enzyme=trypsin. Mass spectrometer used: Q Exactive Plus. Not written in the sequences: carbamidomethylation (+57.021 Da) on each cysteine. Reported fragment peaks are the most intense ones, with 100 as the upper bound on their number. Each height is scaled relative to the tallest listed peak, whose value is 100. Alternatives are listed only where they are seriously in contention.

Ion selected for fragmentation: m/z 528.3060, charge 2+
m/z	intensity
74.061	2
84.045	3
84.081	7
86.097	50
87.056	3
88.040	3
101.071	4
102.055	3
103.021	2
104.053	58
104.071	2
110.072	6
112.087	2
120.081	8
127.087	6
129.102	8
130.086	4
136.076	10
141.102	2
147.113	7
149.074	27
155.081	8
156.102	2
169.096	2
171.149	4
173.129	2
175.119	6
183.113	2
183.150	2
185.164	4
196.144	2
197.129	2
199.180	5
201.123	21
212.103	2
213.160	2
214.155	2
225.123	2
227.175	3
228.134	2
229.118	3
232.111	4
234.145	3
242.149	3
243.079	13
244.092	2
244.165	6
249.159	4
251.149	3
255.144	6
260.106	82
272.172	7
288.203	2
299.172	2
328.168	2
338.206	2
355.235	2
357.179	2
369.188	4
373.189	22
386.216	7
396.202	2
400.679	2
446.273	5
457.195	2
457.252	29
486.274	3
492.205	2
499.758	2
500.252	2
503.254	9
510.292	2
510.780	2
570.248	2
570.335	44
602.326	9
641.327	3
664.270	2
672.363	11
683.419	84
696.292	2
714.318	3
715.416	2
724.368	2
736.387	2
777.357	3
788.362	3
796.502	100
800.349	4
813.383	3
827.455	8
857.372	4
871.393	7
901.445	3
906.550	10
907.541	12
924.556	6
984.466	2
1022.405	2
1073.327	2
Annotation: 175.119 = y1, 272.172 = y2, 386.216 = y3, 457.252 = y4, 570.335 = y5, 683.419 = y6, 796.502 = y7, 924.556 = y8, 260.106 = b2, 373.189 = b3, 486.274 = b4, 255.144 = y2-NH3, 369.188 = y3-NH3, 907.541 = y8-NH3, 243.079 = b2-NH3, 232.111 = a2, 199.180 = int(IL-CO), 212.103 = int(NP), 214.155 = int(QI-CO), 227.175 = int(IL), 242.149 = int(QI), 299.172 = int(LAN), 355.235 = int(QIL), 84.045 = immonium Q-NH3, 86.097 = immonium L/I, 87.056 = immonium N, 101.071 = immonium Q, 104.053 = immonium M, 112.087 = immonium R-NH3
Top hit: MQILLANPR
Probability: 99%
Formula: C46H82N14O12S
Precursor error: +1.6 ppm
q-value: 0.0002